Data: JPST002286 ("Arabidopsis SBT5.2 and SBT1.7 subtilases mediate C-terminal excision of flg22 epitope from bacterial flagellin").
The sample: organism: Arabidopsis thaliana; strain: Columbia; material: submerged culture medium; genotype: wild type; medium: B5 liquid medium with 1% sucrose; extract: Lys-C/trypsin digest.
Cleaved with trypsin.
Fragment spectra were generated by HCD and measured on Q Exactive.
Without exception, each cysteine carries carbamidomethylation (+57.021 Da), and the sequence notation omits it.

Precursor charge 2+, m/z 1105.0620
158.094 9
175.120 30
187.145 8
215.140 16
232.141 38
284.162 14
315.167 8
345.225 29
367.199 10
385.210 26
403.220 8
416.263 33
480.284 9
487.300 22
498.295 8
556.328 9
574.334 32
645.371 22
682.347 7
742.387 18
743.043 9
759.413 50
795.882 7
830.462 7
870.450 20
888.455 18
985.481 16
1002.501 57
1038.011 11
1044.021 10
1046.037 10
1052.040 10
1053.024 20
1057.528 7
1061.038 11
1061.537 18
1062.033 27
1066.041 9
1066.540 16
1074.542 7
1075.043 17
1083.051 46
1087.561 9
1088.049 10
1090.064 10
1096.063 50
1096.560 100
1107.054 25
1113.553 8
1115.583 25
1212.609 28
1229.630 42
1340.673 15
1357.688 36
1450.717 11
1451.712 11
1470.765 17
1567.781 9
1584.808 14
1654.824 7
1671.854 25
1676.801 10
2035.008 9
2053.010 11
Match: unknown